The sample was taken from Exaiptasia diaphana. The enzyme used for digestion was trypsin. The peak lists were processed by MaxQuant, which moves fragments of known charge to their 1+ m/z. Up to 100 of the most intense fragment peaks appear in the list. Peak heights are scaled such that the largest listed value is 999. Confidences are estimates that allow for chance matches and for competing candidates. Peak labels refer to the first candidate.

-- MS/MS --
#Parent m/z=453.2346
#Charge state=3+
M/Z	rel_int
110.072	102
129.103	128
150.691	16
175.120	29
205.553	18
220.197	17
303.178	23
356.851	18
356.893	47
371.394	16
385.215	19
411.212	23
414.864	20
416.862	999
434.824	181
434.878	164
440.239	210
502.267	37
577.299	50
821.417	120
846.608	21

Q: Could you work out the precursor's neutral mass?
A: 1356.682 Da, from (m/z − 1.00728) × 3.

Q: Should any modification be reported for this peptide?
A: Yes, the peptide is modified: phosphorylation on S3.

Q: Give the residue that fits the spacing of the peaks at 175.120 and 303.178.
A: The gap comes to 128.058. The residue that fits is glutamine (Q), residue mass 128.059.

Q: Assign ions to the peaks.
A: 175.120 = y1 +R, 303.178 = y2 +Q, 440.239 = y3 +H, 577.299 = y4 +H, 821.417 = y6 +PF, 411.212 = y6^2, 129.103 = b2^2 +KK, 502.267 = y8-98^2, 110.072 = immonium H

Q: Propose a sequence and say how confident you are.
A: KKS(ph)LPFHHQR (secure)

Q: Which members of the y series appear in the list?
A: y1, y2, y3, y4 and y6.

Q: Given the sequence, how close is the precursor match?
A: The error is +0.3 ppm relative to the theoretical m/z of 453.2345.

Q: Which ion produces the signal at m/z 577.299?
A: At m/z 577.299: y4, corresponding to the last 4 residues (HHQR), charge 1+.

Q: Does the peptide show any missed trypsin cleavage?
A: The sequence shows 2: after K1 and K2.